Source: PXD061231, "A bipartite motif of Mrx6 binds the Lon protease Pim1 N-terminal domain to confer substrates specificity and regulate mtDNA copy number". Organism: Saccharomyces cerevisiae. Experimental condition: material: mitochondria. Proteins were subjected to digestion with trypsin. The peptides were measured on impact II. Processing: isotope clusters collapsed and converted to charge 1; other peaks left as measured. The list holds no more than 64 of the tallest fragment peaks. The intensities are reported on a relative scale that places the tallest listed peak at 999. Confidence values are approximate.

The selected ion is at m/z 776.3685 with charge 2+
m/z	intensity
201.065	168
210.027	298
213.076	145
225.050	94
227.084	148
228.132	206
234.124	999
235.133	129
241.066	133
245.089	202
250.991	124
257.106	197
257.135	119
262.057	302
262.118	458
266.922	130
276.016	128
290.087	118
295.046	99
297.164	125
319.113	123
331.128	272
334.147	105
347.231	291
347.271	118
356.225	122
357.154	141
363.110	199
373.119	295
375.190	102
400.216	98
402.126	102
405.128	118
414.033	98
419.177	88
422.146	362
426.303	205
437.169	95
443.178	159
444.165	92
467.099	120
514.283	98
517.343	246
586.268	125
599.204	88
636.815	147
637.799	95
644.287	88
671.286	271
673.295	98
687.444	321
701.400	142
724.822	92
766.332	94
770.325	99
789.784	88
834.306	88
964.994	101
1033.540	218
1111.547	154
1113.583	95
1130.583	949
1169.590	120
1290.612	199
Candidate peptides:
  NFC[+57.0215]PDC[+57.0215]AGLGLLSK, high
PTMs: carbamidomethylation on C3 and carbamidomethylation on C6 | Monoisotopic mass: 1550.7221 Da | Source protein: DnaJ protein homolog XDJ1 (XDJ1, P39102) | Position in protein: 226-239 | Protein's organism: Saccharomyces cerevisiae
Ions assigned: 234.124 (a(2)); 245.089 (b(2)-NH3); 262.118 (b(2)); 347.231 (y(3)); 373.119 (internal C[+57.0215]PD); 405.128 (b(3)-NH3); 422.146 (b(3)); 517.343 (y(5)); 636.815 (y(12)-H2O++); 687.444 (y(7)); 1033.540 (y(10)); 1113.583 (y(11)-NH3); 1130.583 (y(11)); 1290.612 (y(12))